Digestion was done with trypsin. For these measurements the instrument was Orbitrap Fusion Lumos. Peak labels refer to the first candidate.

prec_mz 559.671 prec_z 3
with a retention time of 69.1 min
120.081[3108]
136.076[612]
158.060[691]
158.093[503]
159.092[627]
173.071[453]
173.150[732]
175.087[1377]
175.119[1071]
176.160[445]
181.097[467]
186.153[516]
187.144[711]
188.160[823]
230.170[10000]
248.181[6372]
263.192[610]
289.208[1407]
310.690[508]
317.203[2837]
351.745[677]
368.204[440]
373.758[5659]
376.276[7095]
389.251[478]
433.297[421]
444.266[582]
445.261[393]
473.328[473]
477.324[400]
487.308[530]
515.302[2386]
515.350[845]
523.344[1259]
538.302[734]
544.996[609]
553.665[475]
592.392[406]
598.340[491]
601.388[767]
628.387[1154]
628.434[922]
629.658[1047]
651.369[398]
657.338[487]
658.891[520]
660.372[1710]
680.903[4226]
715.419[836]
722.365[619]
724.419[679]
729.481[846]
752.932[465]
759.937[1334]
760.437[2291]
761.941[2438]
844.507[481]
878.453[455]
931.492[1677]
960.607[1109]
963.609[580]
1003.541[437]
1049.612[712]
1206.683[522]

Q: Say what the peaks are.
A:
y1: 376.276
y4++: 373.758
y7: 1049.612
y10++: 680.903
b1: 317.203
b3: 515.302
b4: 628.387
b5: 715.419
b7: 931.492
b10++: 651.369
y2-NH3: 515.350
y3-NH3: 628.434
y4-NH3: 729.481
y5-NH3: 844.507
a1: 289.208
a3: 487.308
parent-H2O+++: 553.665
cleaved tag: 230.170

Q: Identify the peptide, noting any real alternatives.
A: [TMT6plex]-SPTLSTDTLRK[TMT6plex] (prob. 0.99)

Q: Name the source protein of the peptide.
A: IQ motif and SEC7 domain-containing protein 3 (Iqsec3, Q3TES0), residues 646 to 656.

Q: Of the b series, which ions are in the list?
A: b1, b3, b4, b5, b7 and b10.

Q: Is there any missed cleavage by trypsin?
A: Uncut after R10; total 1.